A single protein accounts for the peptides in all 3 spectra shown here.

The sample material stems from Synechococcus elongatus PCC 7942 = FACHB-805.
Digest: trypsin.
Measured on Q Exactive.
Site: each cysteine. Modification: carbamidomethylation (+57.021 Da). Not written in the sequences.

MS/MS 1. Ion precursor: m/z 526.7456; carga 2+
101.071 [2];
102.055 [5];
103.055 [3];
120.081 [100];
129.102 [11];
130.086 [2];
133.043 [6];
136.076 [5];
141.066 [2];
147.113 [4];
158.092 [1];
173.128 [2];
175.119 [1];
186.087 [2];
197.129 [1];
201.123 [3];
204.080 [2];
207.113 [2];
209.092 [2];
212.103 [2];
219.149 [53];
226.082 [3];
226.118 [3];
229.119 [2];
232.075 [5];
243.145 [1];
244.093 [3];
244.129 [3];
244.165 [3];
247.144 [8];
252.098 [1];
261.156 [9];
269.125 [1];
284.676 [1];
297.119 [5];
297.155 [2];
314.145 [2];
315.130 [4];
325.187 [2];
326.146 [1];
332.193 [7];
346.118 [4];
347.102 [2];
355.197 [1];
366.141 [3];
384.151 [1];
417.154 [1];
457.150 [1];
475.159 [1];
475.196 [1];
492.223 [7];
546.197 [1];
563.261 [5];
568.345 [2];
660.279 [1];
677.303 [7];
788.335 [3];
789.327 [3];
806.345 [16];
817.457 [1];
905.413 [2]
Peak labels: 102.055 Imm-E, 120.081 Imm-F, 129.102 y1-H2O, 130.086 y1-NH3, 133.043 Imm-C(cam), 147.113 y1, 158.092 internal-NA-CO, 186.087 internal-NA, 201.123 internal-VE-CO, 204.080 internal-AC-CO, 219.149 a2, 226.082 internal-EN-H2O, 229.119 internal-VE, 232.075 internal-AC, 243.145 y2-H2O, 244.093 internal-EN, 244.129 y2-NH3, 247.144 b2, 261.156 y2, 297.119 internal-ENA-H2O, 315.130 internal-ENA, 332.193 y3, 346.118 internal-NAC, 417.154 internal-NACA, 475.159 internal-ENAC, 475.196 y4-NH3, 492.223 y4, 563.261 y5, 660.279 y6-NH3, 677.303 y6, 788.335 y7-H2O, 789.327 y7-NH3, 806.345 y7, 905.413 y8
Best hit: FVENACANK, firm

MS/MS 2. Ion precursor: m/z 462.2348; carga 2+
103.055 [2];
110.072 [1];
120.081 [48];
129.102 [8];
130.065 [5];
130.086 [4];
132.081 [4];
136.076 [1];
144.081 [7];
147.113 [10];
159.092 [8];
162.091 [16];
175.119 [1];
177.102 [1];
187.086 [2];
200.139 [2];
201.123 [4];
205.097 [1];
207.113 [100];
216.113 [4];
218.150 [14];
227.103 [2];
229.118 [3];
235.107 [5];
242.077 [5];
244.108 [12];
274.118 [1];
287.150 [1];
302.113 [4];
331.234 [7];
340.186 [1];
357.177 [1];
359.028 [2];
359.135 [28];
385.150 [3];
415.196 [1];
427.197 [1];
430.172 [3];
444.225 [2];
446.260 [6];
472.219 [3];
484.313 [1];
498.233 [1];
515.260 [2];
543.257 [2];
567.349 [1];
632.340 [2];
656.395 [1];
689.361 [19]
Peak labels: 120.081 Imm-F, 129.102 y1-H2O, 130.086 y1-NH3, 147.113 y1, 159.092 Imm-W, 177.102 internal-FG-CO, 200.139 y2-H2O, 201.123 y2-NH3, 205.097 internal-FG, 207.113 a2, 216.113 internal-GW-CO, 218.150 y2, 229.118 internal-DL, 235.107 b2, 244.108 internal-GW, 274.118 b3-H2O, 302.113 internal-WD, 331.234 y3, 359.135 internal-GWD, 415.196 internal-WDL, 446.260 y4, 472.219 internal-GWDL, 632.340 y5, 689.361 y6
Best hit: SFGWDLAK, firm

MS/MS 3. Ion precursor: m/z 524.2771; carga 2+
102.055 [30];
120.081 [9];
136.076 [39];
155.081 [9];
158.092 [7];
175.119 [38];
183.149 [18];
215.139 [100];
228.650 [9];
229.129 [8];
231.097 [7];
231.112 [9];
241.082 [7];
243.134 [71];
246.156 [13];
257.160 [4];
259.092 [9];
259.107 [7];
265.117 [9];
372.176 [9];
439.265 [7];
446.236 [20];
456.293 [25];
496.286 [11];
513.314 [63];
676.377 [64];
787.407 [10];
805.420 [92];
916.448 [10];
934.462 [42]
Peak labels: 102.055 Imm-E, 136.076 Imm-Y, 155.081 internal-GP, 158.092 y1-NH3, 175.119 y1, 215.139 a2, 228.650 y4++, 229.129 y2-NH3, 231.097 internal-EE-CO, 241.082 internal-EE-H2O, 243.134 b2, 246.156 y2, 257.160 y5++, 259.092 internal-EE, 372.176 b3, 439.265 y4-NH3, 456.293 y4, 496.286 y5-NH3, 513.314 y5, 676.377 y6, 787.407 y7-H2O, 805.420 y7, 916.448 y8-H2O, 934.462 y8
Best hit: IEEYGPIAR, firm

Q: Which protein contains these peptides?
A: Circadian clock oscillator protein KaiC (kaiC, Q79PF4).

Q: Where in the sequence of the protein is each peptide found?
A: SFGWDLAK (89-96), IEEYGPIAR (185-193), FVENACANK (301-309).

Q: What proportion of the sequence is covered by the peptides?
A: 26/519 residues (5%).